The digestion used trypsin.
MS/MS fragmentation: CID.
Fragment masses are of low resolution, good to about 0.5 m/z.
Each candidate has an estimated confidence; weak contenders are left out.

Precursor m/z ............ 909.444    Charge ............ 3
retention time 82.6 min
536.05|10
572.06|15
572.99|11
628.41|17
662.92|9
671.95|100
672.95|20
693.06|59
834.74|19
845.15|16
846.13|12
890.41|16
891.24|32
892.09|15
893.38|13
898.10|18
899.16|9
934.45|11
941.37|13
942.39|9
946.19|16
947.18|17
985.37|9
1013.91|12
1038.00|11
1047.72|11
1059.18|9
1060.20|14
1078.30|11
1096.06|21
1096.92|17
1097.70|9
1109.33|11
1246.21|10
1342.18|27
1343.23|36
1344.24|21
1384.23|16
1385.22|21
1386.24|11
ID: DYKEPPPAPLFEPGELTSWSFYR (fairly high, 90%)
Modifications: none
Molecular formula: C130H180N28O37
Theoretical neutral mass: 2725.3064 Da
Intensity explained: 51%
Bond coverage: 9 of 22
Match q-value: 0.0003
Ion assignments:
671.95 → y11²⁺
693.06 → b12²⁺
891.24 → b16²⁺
1096.06 → y19²⁺
834.74 → b15²⁺
898.10 → b8
628.41 → b11²⁺
845.15 → y6
946.19 → y7
572.06 → y4
941.37 → b17²⁺ or y16-H2O²⁺
1078.30 → b19²⁺
1047.72 → y18²⁺
536.05 → b4
1059.18 → y8
899.16 → b8+i